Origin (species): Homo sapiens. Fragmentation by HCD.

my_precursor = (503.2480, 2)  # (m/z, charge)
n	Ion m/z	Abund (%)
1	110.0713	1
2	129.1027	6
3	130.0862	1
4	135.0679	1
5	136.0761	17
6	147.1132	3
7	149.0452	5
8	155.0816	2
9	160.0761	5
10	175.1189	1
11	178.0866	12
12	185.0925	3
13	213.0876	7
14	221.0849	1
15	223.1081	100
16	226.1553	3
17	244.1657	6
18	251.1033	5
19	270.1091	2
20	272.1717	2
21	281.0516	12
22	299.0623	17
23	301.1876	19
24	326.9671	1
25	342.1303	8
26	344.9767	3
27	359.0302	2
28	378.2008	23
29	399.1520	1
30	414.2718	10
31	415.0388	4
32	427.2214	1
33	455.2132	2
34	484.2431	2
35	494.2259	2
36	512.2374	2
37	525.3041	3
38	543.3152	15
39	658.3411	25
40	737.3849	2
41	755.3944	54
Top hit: SYPDEIGPK
Chance of being right: 99%
Calculated monoisotopic mass: 1004.4815 Da; Precursor mass error: -0.0 ppm; Taxon: Homo sapiens; Stretches of unproven order: S1-Y2
Ion assignments: y1 147.1132, y2 244.1657, y3 301.1876, y4 414.2718, y5 543.3152, y6 658.3411, y7 755.3944, y7++ 378.2008, b2 251.1033, y1-H2O 129.1027, y1-NH3 130.0862, y2-H2O 226.1553, y5-H2O 525.3041, y7-H2O 737.3849, a2 223.1081, internal GP 155.0816, internal PD-CO 185.0925, internal PD 213.0876, internal PDE 342.1303, internal PDEI 455.2132, internal PDEIG 512.2374, imm(Y) 136.0761